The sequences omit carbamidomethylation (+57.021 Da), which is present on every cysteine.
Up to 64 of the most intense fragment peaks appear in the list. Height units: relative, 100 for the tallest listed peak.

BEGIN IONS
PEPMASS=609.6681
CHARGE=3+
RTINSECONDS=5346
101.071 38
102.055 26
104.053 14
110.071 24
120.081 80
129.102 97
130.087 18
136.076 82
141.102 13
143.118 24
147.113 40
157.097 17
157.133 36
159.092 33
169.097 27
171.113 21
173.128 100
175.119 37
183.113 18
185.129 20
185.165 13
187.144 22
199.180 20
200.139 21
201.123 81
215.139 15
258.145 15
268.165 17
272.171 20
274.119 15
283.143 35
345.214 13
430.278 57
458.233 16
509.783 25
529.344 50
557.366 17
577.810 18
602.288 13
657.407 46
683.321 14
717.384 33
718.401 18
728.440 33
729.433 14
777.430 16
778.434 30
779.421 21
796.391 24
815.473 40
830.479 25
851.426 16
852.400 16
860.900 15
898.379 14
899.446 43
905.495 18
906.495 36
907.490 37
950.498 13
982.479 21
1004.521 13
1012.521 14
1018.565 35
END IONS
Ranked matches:
* VKADIAADDLSAQVAALR | 0.90
Modifications: none
Elemental formula: C78H135N23O27
Calculated mass: 1825.9898 Da
Error: -4.0 ppm
Intensity explained: 20%
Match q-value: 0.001
Order taken from the database: V1-D9, A15-L17
Marked peaks: y1+ (175.119); y4+ (430.278); y5+ (529.344); y6+ (657.407); y7+ (728.440); y8+ (815.473); b9+ (899.446); b10+ (1012.521); b3-H2O++ (141.102); immonium Q (101.071)

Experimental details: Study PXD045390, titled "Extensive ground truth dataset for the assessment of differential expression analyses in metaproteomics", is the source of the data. Cleaved with trypsin. Mass spectrometer Orbitrap Exploris 480, fragmentation HCD.